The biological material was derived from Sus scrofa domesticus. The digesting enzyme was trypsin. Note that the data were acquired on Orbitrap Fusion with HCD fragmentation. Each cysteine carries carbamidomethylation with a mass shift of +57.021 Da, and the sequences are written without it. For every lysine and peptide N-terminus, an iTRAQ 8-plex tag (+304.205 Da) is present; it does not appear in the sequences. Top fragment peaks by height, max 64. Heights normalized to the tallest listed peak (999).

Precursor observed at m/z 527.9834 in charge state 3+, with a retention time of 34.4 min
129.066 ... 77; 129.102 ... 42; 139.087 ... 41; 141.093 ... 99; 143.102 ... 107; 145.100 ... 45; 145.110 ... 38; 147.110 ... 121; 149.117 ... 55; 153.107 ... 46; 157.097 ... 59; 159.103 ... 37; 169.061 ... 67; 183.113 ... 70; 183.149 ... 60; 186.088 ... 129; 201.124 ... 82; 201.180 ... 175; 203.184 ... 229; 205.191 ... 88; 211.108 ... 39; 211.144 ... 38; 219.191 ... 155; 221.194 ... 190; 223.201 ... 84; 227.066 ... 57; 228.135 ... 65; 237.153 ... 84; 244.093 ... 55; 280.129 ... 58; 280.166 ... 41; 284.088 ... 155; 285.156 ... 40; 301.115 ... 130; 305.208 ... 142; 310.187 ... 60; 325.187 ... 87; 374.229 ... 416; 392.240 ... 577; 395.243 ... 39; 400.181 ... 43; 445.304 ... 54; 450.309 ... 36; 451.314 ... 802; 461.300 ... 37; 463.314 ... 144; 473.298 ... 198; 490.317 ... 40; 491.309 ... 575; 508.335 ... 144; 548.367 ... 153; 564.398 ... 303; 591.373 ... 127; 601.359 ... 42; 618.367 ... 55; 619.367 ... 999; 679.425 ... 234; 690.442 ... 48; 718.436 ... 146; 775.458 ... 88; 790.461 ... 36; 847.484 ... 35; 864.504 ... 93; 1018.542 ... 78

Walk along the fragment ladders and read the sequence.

The 3+ precursor ion, m/z 527.9834, has neutral mass 1580.928 Da.

y ions in order from the C-terminus, measured from water plus a proton (19.018):
y1 451.314: +432.296 = K(+304.21)
y2 564.398: +113.084 = L/I
y3 679.425: +115.027 = D
y5 864.504: +185.079 = a gap, perhaps A + N, or G + Q
MH+ exceeds the last y ion by 717.43, corresponding to an open gap

Starting from a proton (1.007), the b series reads from the N-terminus:
b1 392.240: +391.233 = S with the terminal +304.21
b2 491.309: +99.069 = V
b3 619.367: +128.058 = Q
b4 718.436: +99.069 = V
b5 775.458: +57.022 = G
b7 1018.542: +243.084 = a gap, perhaps D + Q, or E + N, or G + W
Gap from the last b ion to MH+ - H2O: 545.38 = a gap, perhaps K(+304.21) + L/I

From b 775.458, y 679.425 and the neutral mass: 128.06 = Q

The matching sequence is SVQVGQDLK, which has a calculated mass of 1580.935 Da. Telling L from I takes more than these masses.

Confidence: 0.99
Fragment matches: 451.314 [y1], 564.398 [y2], 679.425 [y3], 864.504 [y5], 392.240 [b1], 491.309 [b2], 619.367 [b3], 718.436 [b4], 775.458 [b5], 1018.542 [b7], 790.461 [y4-NH3], 395.243 [y4-H2O²⁺], 847.484 [y5-NH3], 473.298 [b2-H2O], 601.359 [b3-H2O], 463.314 [a2], 591.373 [a3], 690.442 [a4], 129.102 [int(VG-CO)], 157.097 [int(VG)], 186.088 [int(GQ)], 228.135 [int(VQ)], 244.093 [int(QD)], 285.156 [int(QVG)], 301.115 [int(GQD)], 400.181 [int(VGQD)], 305.208 [intact tag]